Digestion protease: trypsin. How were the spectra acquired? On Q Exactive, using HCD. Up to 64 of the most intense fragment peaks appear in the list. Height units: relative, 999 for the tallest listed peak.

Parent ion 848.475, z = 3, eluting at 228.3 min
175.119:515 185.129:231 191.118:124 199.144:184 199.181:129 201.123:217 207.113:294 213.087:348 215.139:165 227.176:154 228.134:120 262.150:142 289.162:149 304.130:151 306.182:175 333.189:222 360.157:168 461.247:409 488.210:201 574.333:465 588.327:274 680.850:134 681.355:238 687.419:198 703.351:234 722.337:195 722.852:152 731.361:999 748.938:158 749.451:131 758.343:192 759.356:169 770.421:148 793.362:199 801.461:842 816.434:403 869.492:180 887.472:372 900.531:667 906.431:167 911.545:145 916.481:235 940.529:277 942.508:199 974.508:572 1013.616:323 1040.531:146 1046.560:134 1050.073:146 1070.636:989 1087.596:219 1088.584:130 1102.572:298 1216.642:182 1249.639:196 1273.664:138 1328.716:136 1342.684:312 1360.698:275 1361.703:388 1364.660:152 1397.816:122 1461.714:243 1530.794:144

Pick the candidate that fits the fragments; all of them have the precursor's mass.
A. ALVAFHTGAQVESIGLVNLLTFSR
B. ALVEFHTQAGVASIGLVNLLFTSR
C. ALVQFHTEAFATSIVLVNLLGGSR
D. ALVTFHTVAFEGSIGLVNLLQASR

D, sequence ALVTFHTVAFEGSIGLVNLLQASR. Matched b and y fragment ions: 3 for A, 3 for B, 3 for C and 20 for D.

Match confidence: 0.99
Assigned peaks: 1070.636 y10; 801.461 y7; 900.531 y8; 175.119 y1; 574.333 y5; 461.247 y4; 1361.703 b13 13C; 1013.616 y9; 1342.684 b13-H2O; 940.529 b9; 1360.698 b13; 185.129 b2; 333.189 y3; 1087.596 b10; 201.123 internal VT; 687.419 y6; 1216.642 b11; 869.492 b8; 227.176 internal LL; 770.421 b7; 1530.794 b15; 262.150 y2; 1273.664 b12; 680.850 b13^2; 199.181 internal LL-CO; 228.134 internal NL